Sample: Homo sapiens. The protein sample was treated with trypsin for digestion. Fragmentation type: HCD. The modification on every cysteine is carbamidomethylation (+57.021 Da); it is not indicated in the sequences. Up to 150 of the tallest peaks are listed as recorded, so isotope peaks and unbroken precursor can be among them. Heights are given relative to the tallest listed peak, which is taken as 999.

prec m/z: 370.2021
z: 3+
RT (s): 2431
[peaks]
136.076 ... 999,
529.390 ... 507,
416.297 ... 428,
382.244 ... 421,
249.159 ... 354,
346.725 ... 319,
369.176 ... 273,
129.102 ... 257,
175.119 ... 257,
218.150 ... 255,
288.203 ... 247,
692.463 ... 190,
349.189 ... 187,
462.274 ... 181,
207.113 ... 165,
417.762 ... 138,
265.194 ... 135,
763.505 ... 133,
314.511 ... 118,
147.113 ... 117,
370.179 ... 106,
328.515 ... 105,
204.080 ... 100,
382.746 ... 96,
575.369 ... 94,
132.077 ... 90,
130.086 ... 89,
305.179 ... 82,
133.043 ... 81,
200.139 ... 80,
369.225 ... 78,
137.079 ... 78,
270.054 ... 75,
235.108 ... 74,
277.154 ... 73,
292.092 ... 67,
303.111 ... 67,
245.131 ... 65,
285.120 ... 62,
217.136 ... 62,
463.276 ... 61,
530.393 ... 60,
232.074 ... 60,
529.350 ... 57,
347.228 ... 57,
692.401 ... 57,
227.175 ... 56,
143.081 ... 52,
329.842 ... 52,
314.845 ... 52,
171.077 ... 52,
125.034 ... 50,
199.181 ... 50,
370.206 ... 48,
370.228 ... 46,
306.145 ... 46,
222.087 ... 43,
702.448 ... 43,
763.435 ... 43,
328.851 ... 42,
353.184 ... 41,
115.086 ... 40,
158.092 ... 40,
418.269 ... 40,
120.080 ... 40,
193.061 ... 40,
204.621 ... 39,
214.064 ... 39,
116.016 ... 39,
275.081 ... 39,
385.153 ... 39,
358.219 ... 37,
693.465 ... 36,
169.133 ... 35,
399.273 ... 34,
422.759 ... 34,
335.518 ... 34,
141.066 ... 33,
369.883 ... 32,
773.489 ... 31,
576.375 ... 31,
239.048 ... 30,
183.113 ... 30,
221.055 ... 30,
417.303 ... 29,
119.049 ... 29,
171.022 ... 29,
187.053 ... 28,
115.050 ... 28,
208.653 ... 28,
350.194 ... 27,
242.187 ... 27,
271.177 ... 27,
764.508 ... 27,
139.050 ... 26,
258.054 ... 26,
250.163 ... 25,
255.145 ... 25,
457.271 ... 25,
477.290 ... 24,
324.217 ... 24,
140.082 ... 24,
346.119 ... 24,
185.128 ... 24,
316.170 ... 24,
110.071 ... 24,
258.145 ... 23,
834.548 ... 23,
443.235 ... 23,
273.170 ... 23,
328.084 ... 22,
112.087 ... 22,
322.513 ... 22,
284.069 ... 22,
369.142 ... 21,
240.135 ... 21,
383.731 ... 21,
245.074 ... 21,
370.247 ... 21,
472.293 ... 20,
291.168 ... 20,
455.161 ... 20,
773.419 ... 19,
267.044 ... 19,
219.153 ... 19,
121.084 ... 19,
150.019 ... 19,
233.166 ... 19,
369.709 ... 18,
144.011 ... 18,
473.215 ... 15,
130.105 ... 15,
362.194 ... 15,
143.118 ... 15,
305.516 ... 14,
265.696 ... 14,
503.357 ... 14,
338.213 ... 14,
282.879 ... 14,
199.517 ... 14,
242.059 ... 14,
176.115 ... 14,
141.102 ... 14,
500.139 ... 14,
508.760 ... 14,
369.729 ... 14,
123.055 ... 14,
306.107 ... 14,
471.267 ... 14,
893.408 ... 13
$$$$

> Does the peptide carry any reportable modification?
No, none to report.

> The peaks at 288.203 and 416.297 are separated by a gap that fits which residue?
Gap 128.094: lysine (K), residue mass 128.095.

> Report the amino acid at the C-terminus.
R, arginine.

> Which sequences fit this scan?
- NCAAYLKLR - 0.99

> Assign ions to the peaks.
immonium R-NH3: 112.09
AA-CO internal: 115.09
immonium C(cam): 133.04
immonium Y: 136.08
immonium Y iso1: 137.08
AA internal: 143.08
y1-NH3: 158.09
y1: 175.12
y3-NH3++: 200.14
CA-CO internal: 204.08
AY-CO internal: 207.11
y3++: 208.65
CA internal: 232.07
AY internal: 235.11
LK internal: 242.19
YL-CO internal: 249.16
YL-CO internal iso1: 250.16
b2-NH3: 258.05
y4++: 265.19
y4++ iso1: 265.70
y2-NH3: 271.18
b2: 275.08
YL internal: 277.15
y2: 288.20
CAA internal: 303.11
AAY internal: 306.15
y5-NH3++: 338.21
b3: 346.12
y5++: 346.73
y5++ iso1: 347.23
y6++: 382.24
y6++ iso1: 382.75
y3-NH3: 399.27
y3: 416.30
y3 iso1: 417.30
y7++: 417.76

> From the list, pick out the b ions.
b2 and b3.